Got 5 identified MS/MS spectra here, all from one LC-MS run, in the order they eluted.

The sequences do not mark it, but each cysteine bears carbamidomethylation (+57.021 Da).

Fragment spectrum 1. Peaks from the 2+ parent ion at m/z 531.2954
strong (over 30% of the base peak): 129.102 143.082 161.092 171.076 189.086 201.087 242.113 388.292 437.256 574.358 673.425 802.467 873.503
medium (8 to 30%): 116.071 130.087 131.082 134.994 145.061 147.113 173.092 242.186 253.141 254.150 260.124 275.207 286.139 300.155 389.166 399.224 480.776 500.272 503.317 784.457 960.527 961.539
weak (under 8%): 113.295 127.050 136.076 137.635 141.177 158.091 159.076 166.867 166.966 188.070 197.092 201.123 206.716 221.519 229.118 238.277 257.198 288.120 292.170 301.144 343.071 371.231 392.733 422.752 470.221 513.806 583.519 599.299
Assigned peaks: y1-H2O (129.102); y1-NH3 (130.087); int. SA-CO (131.082); y1 (147.113); int. SA (159.076); a2 (161.092); b2-H2O (171.076); int. AE-CO (173.092); b2 (189.086); int. AE (201.087); int. EV-CO (201.123); int. EV (229.118); b3-H2O (242.113); int. LK (242.186); y2-H2O (257.198); b3 (260.124); y2 (275.207); int. VAD (286.139); int. SAE (288.120); int. AEV (300.155); y3 (388.292); b4 (389.166); y7-H2O++ (392.733); int. VADL (399.224); y8++ (437.256); b5-H2O (470.221); y9++ (480.776); y4 (503.317); y5 (574.358); y6 (673.425); y7-H2O (784.457); y7 (802.467); y8 (873.503); y9 (960.527)
Match: TSAEVADLKK
Reliability: 99%
From protein: Protein canopy homolog 3 (CNPY3, Q9BT09)
Taxon: Homo sapiens

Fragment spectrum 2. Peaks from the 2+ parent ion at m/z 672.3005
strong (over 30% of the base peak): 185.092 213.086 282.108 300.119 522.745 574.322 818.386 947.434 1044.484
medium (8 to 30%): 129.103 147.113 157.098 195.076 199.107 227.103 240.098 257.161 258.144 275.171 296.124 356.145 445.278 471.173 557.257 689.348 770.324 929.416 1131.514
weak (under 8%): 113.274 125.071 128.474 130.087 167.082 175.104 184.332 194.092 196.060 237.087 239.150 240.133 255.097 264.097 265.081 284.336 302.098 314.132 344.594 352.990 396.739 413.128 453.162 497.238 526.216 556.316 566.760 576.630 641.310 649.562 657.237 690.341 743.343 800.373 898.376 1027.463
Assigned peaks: y1-H2O (129.103); y1-NH3 (130.087); y1 (147.113); a2 (185.092); b2-H2O (195.076); int. PE-CO (199.107); b2 (213.086); int. PE (227.103); y2-H2O (257.161); y2-NH3 (258.144); y2 (275.171); b3-H2O (282.108); int. SPE-H2O (296.124); b3 (300.119); int. DEG (302.098); int. SPE (314.132); int. PEE (356.145); y4 (445.278); int. PEED (471.173); y9++ (522.745); b5 (526.216); y5-H2O (556.316); y10-H2O++ (557.257); y5 (574.322); int. PEEDEG (657.237); y6 (689.348); y7-H2O (800.373); y7 (818.386); y8-H2O (929.416); y8 (947.434); y9-NH3 (1027.463); y9 (1044.484); y10 (1131.514)
Match: DPSPEEDEGIQK
Reliability: 99%
From protein: Protein canopy homolog 3 (CNPY3, Q9BT09)
Taxon: Homo sapiens

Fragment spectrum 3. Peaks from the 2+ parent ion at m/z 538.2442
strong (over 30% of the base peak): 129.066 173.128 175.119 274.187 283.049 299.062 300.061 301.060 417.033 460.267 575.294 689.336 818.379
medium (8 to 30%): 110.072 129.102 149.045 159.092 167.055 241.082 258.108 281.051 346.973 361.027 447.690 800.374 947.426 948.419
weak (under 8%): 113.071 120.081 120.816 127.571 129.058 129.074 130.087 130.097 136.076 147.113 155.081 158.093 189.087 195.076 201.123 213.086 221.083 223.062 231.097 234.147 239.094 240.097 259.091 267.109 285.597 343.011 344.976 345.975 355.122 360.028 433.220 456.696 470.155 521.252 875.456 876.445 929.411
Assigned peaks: b2 (129.066); y1-NH3 (158.093); Imm-W (159.092); y1 (175.119); b3-H2O (240.097); b3 (258.108); y2 (274.187); y3 (460.267); y4 (575.294); y5 (689.336); y6-H2O (800.374); y6 (818.379); y7-H2O (929.411); y7 (947.426)
Match: GAEENDWVR
Reliability: 99%
From protein: Protein canopy homolog 3 (CNPY3, Q9BT09)
Taxon: Homo sapiens

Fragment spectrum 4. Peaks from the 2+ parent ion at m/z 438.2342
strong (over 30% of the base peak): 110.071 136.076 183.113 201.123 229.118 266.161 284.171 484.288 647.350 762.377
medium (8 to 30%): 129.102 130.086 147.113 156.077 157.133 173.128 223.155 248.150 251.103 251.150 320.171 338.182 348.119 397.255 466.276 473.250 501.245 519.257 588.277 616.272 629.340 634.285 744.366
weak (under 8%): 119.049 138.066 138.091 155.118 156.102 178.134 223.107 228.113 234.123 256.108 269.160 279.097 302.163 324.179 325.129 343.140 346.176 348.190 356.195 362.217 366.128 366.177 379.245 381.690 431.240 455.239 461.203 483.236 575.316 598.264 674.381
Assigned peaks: Imm-H (110.071); y1-H2O (129.102); y1-NH3 (130.086); Imm-Y (136.076); y1 (147.113); a2 (201.123); int. YS-CO (223.107); int. LH-CO (223.155); b2 (229.118); int. YS (251.103); int. LH (251.150); y2-H2O (266.161); int. DY (279.097); y2 (284.171); int. SLH-H2O (320.171); y5++ (324.179); int. SLH (338.182); int. DYS-H2O (348.119); int. DYS (366.128); y3-H2O (379.245); y6++ (381.690); y3 (397.255); b4-H2O (461.203); y4-H2O (466.276); y4 (484.288); int. YSLH (501.245); y5-H2O (629.340); y5 (647.350); y6-H2O (744.366); y6 (762.377)
Match: LDYSLHK
Reliability: 99%
From protein: Protein canopy homolog 3 (CNPY3, Q9BT09)
Taxon: Homo sapiens

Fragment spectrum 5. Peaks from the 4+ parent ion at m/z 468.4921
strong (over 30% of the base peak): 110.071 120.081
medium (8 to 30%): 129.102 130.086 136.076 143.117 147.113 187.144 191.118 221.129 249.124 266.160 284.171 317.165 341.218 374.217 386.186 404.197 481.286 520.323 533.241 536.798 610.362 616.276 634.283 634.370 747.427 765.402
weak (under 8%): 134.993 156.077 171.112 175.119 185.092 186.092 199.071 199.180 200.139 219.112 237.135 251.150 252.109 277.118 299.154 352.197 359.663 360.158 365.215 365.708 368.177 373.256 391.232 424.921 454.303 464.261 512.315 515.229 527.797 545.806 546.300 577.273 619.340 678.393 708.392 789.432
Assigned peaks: Imm-H (110.071); Imm-F (120.081); y1-H2O (129.102); y1-NH3 (130.086); y1 (147.113); int. TF-CO (221.129); int. VH (237.135); int. TF (249.124); int. LH (251.150); int. HN (252.109); y2-H2O (266.160); int. FE (277.118); y2 (284.171); b3-H2O (299.154); b3 (317.165); int. TLH (352.197); y6-NH3++ (365.708); y6++ (374.217); b4-H2O (386.186); b4 (404.197); int. HNLV (464.261); y8++ (481.286); b5-H2O (515.229); b5 (533.241); y9-H2O++ (536.798); y9++ (545.806); y5 (610.362); b6-H2O (616.276); y10++ (619.340); b6 (634.283); y6 (747.427)
Match: KGMSETFETLHNLVHK
Reliability: 99%
From protein: Protein canopy homolog 3 (CNPY3, Q9BT09)
Taxon: Homo sapiens

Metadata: Species of origin: Homo sapiens. Spectra were acquired by HCD fragmentation.